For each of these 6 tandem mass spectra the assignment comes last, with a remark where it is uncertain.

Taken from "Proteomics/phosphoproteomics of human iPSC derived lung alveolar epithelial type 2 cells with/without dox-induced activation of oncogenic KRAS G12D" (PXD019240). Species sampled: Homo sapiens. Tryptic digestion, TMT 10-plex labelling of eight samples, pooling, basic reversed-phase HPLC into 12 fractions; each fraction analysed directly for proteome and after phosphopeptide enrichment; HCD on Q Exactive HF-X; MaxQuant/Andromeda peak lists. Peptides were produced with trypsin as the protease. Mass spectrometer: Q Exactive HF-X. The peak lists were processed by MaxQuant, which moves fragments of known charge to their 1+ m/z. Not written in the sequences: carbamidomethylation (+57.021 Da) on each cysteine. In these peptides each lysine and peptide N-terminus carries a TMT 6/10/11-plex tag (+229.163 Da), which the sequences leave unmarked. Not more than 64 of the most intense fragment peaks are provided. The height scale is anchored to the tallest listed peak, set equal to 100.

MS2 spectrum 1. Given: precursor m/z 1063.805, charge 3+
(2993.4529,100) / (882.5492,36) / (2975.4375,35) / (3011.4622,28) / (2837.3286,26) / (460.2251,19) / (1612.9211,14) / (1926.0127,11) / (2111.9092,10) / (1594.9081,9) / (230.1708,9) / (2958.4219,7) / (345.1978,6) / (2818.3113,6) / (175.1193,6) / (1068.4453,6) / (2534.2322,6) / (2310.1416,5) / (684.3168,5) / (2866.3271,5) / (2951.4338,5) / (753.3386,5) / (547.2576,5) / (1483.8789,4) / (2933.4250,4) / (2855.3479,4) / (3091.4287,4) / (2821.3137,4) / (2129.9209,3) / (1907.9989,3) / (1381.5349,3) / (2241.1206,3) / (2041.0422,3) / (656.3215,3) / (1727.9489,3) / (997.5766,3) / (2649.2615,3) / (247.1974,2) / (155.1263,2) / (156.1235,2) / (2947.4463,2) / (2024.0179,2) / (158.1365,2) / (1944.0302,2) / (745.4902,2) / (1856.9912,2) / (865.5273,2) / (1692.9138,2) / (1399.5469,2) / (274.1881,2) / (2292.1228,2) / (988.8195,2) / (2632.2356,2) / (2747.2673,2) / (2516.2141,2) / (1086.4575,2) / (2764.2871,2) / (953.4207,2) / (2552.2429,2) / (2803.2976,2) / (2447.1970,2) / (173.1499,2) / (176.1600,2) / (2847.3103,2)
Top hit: DDSHS(ph)AEDS(ph)EDEKEDHKNVR (confidence 99%)
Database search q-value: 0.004
Measured neutral mass: 3188.393 Da
Residues whose order the peaks leave open: S5-S9, K13-E14, K17-N18
Fragment ions:
m/z 175.1193: y1
m/z 230.1708: whole tag
m/z 274.1881: y2
m/z 345.1978: b1
m/z 460.2251: b2
m/z 547.2576: b3
m/z 656.3215: a4
m/z 684.3168: b4
m/z 745.4902: y4
m/z 753.3386: b5-H3PO4
m/z 865.5273: y5-NH3
m/z 882.5492: y5
m/z 953.4207: b7-H3PO4
m/z 997.5766: y6
m/z 1068.4453: b8-H3PO4
m/z 1483.8789: y8
m/z 1594.9081: y9-H2O
m/z 1612.9211: y9
m/z 1727.9489: y10
m/z 1856.9912: y11
m/z 1926.0127: y12-H3PO4
m/z 2041.0422: y13-H3PO4
m/z 2241.1206: y15-H3PO4

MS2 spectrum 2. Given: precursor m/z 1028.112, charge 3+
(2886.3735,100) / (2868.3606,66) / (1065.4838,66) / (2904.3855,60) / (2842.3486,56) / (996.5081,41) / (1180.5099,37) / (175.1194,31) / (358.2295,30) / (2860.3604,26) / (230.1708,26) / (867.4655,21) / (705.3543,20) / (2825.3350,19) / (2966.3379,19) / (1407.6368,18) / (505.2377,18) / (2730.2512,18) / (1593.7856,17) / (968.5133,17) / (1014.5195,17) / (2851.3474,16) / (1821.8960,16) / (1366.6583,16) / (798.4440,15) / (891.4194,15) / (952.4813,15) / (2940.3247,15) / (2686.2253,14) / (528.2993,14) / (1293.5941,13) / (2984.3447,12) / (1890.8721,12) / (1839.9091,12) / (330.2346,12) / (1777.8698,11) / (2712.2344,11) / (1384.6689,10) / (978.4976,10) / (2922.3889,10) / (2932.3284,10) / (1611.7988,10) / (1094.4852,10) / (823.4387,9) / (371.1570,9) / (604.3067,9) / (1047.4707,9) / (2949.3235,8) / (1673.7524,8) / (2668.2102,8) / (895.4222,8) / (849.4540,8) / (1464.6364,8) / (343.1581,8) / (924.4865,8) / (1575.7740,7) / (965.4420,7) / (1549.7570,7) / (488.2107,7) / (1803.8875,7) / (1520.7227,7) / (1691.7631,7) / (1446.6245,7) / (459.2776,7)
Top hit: QTS(ph)NRSEPS(ph)GEINIDSSGETVGSGER (confidence 45%); else QTS(ph)NRS(ph)EPSGEINIDSSGETVGSGER (confidence 45%); else QTSNRS(ph)EPS(ph)GEINIDSSGETVGSGER (confidence 5%)
Same sequence; the site is what is uncertain.
Measured neutral mass: 3081.314 Da
Fragment ions for the first candidate:
m/z 175.1194: y1
m/z 230.1708: whole tag
m/z 330.2346: a1
m/z 358.2295: b1
m/z 459.2776: b2
m/z 488.2107: y5-NH3
m/z 505.2377: y5
m/z 528.2993: b3-H3PO4
m/z 604.3067: y6
m/z 705.3543: y7
m/z 798.4440: b5-H3PO4
m/z 891.4194: y9
m/z 965.4420: b6-H2O
m/z 1014.5195: b7-H3PO4
m/z 1047.4707: y11-H2O
m/z 1065.4838: y11
m/z 1094.4852: b7-H2O
m/z 1180.5099: y12
m/z 1293.5941: y13
m/z 1407.6368: y14
m/z 1464.6364: b11-H3PO4
m/z 1520.7227: y15
m/z 1691.7631: b13-H3PO4

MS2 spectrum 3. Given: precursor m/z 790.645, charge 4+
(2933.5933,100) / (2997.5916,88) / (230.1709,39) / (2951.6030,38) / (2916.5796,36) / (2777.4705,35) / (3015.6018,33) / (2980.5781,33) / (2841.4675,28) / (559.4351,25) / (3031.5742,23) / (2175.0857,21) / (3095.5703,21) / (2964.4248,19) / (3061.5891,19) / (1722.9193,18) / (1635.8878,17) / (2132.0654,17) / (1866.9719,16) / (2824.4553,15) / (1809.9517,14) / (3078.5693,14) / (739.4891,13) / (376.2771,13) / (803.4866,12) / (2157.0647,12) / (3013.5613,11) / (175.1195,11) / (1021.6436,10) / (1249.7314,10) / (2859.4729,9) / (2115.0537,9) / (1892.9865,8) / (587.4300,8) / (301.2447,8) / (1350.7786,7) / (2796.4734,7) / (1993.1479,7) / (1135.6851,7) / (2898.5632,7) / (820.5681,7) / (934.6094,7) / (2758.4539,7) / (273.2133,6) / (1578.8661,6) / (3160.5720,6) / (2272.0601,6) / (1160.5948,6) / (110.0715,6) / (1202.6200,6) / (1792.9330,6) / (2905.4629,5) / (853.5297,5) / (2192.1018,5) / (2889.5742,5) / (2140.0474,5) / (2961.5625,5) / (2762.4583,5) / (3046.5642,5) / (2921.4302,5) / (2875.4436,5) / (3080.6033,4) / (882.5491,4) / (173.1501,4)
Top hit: KM(ox)S(ph)GGSTM(ox)SSGGGNTNNSNSKK (confidence 35%); else KM(ox)SGGS(ph)TM(ox)SSGGGNTNNSNSKK (confidence 35%); else KM(ox)SGGST(ph)M(ox)SSGGGNTNNSNSKK (confidence 15%); else KM(ox)SGGSTM(ox)S(ph)SGGGNTNNSNSKK (confidence 10%)
Same sequence; the site is what is uncertain.
Measured neutral mass: 3158.551 Da
Fragment ions for the first candidate:
m/z 230.1709: whole tag
m/z 376.2771: y1
m/z 559.4351: a1
m/z 587.4300: b1
m/z 803.4866: b3-H3PO4
m/z 820.5681: y3
m/z 934.6094: y4
m/z 1021.6436: y5
m/z 1135.6851: y6
m/z 1249.7314: y7
m/z 1350.7786: y8
m/z 1578.8661: y11
m/z 1635.8878: y12
m/z 1722.9193: y13
m/z 1792.9330: y14-NH3
m/z 1809.9517: y14
m/z 1892.9865: y15-CH4SO

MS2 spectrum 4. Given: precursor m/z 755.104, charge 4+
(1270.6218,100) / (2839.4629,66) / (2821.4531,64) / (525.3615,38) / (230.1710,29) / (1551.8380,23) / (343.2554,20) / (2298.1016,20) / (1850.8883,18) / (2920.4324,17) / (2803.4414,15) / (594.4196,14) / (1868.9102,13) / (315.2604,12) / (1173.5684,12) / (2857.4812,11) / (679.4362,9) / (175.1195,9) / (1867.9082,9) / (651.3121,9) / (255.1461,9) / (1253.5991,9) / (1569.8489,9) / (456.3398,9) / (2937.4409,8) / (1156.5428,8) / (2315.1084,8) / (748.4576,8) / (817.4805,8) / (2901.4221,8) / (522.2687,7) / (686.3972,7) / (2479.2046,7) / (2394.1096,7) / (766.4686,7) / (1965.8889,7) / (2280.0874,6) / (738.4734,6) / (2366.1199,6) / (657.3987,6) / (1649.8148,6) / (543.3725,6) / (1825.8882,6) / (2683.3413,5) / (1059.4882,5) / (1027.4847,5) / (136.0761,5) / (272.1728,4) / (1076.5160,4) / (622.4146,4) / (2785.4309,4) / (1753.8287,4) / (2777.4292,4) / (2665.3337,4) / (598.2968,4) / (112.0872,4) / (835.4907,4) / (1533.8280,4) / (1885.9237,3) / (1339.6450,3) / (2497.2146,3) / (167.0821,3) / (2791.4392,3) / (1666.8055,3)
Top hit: IIS(ph)PGSSTPSSTRS(ph)PPPGRDESYPR (confidence 55%); else IIS(ph)PGSST(ph)PSSTRSPPPGRDESYPR (confidence 10%); else IISPGS(ph)STPSSTRS(ph)PPPGRDESYPR (confidence 10%); else IISPGSST(ph)PSSTRS(ph)PPPGRDESYPR (confidence 5%)
Same sequence; the site is what is uncertain.
Measured neutral mass: 3016.387 Da
Fragment ions for the first candidate:
m/z 112.0872: Imm-R-NH3
m/z 136.0761: Imm-Y
m/z 175.1195: y1
m/z 230.1710: whole tag
m/z 255.1461: y2-NH3
m/z 272.1728: y2
m/z 315.2604: a1
m/z 343.2554: b1
m/z 456.3398: b2
m/z 522.2687: y4
m/z 525.3615: b3-H3PO4
m/z 622.4146: b4-H3PO4
m/z 651.3121: y5
m/z 679.4362: b5-H3PO4
m/z 766.4686: b6-H3PO4
m/z 1059.4882: y9-NH3
m/z 1076.5160: y9
m/z 1156.5428: y10-NH3
m/z 1173.5684: y10
m/z 1253.5991: y11-NH3
m/z 1270.6218: y11
m/z 1339.6450: y12-H3PO4
m/z 1649.8148: b14-H3PO4
m/z 1867.9082: y17-H3PO4
m/z 1868.9102: y17-H3PO4 isotope
m/z 1965.8889: y17

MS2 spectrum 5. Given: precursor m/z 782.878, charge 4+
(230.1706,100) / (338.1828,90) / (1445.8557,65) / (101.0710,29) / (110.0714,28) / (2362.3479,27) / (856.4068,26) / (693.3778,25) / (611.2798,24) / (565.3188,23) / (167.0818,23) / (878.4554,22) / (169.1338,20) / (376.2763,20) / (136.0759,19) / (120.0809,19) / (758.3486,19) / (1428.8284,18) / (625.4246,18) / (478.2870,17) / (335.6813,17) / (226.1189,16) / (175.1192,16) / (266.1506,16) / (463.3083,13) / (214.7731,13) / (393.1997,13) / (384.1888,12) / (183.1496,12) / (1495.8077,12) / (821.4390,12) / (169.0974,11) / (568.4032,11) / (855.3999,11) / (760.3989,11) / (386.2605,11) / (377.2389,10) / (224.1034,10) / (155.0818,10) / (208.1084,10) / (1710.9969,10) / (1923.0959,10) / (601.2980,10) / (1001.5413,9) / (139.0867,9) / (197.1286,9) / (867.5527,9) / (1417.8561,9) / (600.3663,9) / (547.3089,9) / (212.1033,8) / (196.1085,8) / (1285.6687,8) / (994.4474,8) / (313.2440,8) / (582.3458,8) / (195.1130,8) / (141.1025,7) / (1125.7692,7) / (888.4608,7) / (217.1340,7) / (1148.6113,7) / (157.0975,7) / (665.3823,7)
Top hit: FTSQQGPIKPVS(ph)PNSS(ph)PFGTDYR (confidence 65%); else FTSQQGPIKPVSPNS(ph)S(ph)PFGTDYR (confidence 20%); else FTSQQGPIKPVS(ph)PNS(ph)SPFGTDYR (confidence 15%)
Same sequence; the site is what is uncertain.
Measured neutral mass: 3127.483 Da
Fragment ions for the first candidate:
m/z 101.0710: Imm-Q
m/z 120.0809: Imm-F
m/z 136.0759: Imm-Y
m/z 175.1192: y1
m/z 230.1706: whole tag
m/z 338.1828: y2
m/z 377.2389: b1
m/z 478.2870: b2
m/z 547.3089: b3-H2O
m/z 565.3188: b3
m/z 568.4032: internal PIK
m/z 611.2798: y5
m/z 625.4246: internal GPIK
m/z 665.3823: a4
m/z 693.3778: b4
m/z 758.3486: y6
m/z 821.4390: b5
m/z 855.3999: y7
m/z 878.4554: b6
m/z 1001.5413: b14-H2O++
m/z 1417.8561: a9
m/z 1428.8284: b9-NH3
m/z 1445.8557: b9
m/z 1710.9969: b12-H3PO4

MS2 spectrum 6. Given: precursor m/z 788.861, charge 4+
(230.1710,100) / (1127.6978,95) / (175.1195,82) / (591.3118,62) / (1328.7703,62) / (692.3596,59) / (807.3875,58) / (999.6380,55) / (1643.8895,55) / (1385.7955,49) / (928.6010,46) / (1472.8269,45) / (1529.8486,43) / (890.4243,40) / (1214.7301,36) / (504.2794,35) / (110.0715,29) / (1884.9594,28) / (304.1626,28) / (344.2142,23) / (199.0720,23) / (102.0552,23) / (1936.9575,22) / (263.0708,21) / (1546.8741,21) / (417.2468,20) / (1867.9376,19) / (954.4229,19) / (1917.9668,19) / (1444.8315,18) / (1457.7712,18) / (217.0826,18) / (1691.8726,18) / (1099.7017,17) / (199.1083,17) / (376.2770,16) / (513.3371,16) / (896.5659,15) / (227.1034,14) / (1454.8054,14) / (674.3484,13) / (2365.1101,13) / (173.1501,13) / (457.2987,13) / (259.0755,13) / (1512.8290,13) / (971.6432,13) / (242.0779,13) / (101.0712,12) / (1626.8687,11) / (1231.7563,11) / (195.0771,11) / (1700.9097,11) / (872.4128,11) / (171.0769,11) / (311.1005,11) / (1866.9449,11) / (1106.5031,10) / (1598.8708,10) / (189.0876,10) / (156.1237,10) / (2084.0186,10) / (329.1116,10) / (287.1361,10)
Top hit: NINKAQSNGSGNGSDS(ph)EM(ox)DTSSLER (confidence 50%); else NINKAQSNGSGNGS(ph)DSEM(ox)DTSSLER (confidence 45%)
Same sequence; the site is what is uncertain.
Measured neutral mass: 3151.415 Da
Fragment ions for the first candidate:
m/z 101.0712: Imm-Q
m/z 102.0552: Imm-E
m/z 171.0769: internal TS-H2O
m/z 175.1195: y1
m/z 189.0876: internal TS
m/z 199.0720: internal DT-H2O
m/z 217.0826: internal DT
m/z 230.1710: whole tag
m/z 263.0708: internal M(ox)D
m/z 287.1361: y2-NH3
m/z 304.1626: y2
m/z 344.2142: b1
m/z 417.2468: y3
m/z 457.2987: b2
m/z 504.2794: y4
m/z 591.3118: y5
m/z 674.3484: y6-H2O
m/z 692.3596: y6
m/z 807.3875: y7
m/z 890.4243: y8-CH4SO
m/z 928.6010: b4
m/z 954.4229: y8
m/z 971.6432: a5
m/z 999.6380: b5
m/z 1099.7017: a6
m/z 1127.6978: b6
m/z 1214.7301: b7
m/z 1328.7703: b8
m/z 1385.7955: b9
m/z 1444.8315: a10
m/z 1454.8054: b10-H2O
m/z 1472.8269: b10
m/z 1512.8290: b11-NH3
m/z 1529.8486: b11
m/z 1626.8687: b12-NH3
m/z 1643.8895: b12
m/z 1700.9097: b13
m/z 1884.9594: b15-H2O